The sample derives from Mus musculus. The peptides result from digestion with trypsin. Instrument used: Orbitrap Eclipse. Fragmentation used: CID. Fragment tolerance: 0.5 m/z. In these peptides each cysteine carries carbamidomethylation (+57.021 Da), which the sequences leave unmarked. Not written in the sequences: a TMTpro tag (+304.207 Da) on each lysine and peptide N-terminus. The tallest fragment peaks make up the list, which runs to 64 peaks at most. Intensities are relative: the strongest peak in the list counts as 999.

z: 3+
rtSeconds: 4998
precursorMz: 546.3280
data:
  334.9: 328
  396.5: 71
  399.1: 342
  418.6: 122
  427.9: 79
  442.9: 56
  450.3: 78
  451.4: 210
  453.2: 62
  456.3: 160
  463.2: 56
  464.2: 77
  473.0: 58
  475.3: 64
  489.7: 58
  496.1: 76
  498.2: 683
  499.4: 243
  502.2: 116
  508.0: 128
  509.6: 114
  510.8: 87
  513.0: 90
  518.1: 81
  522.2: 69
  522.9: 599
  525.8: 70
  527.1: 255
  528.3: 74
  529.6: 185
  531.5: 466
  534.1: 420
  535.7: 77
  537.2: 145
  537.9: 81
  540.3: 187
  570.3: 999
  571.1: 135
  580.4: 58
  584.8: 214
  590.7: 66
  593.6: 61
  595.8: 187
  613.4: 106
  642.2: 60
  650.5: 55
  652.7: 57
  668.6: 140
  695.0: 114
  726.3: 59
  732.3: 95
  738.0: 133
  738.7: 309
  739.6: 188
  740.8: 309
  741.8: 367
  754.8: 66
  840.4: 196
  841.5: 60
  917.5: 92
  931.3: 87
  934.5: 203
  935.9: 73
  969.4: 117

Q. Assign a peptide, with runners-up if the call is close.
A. IIHEGGIDPILR (confidence 0.99)

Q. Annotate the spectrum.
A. b3++ = 334.9 | b4++ = 399.1 | b5++ = 427.9 | b6++ = 456.3 | y4 = 498.2 | y4 M+1 = 499.4 | b7++ = 513.0 | b2 = 531.5 | b8++ = 570.3 | y5 = 613.4 | b3-H2O = 650.5 | b3 = 668.6 | b11++ = 732.3 | y8 = 840.4 | y8 M+1 = 841.5 | y9 = 969.4